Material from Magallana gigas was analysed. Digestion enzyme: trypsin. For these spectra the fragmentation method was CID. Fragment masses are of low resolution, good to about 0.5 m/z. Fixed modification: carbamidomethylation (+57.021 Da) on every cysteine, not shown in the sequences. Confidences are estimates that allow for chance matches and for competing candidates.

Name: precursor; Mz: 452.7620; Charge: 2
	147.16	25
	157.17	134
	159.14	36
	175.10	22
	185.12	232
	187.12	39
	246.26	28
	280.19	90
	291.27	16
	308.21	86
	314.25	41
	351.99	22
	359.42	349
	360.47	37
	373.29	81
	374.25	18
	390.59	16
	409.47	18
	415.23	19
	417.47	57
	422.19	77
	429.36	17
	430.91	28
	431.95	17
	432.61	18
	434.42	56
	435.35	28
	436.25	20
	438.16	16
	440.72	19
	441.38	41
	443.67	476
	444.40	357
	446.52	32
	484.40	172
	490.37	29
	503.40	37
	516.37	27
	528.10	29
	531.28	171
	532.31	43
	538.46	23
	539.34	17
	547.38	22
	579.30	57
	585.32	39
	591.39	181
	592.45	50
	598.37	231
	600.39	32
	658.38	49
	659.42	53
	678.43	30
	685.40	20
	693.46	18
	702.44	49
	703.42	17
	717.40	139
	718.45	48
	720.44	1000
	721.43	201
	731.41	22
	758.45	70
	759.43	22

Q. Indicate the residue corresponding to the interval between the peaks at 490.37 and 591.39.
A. The gap equals 101.02 and corresponds to threonine (T), which has a residue mass of 101.05.

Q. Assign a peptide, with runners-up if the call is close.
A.
  ALETMLVK - 99%

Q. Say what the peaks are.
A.
m/z 720.44: y6
m/z 443.67: prec-H2O++
m/z 359.42: y3
m/z 185.12: b2
m/z 721.43: y6 isotope
m/z 591.39: y5
m/z 157.17: a2
m/z 758.45: b7
m/z 659.42: b6
m/z 592.45: y5 isotope
m/z 702.44: y6-H2O
m/z 314.25: b3
m/z 360.47: y3 isotope
m/z 490.37: y4
m/z 246.26: y2
m/z 147.16: y1
m/z 759.43: b7 isotope
m/z 415.23: b4

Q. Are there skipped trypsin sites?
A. There are none.

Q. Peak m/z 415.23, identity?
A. The ion b4 gives the peak at m/z 415.23; it corresponds to the first 4 residues (ALET), charge 1+.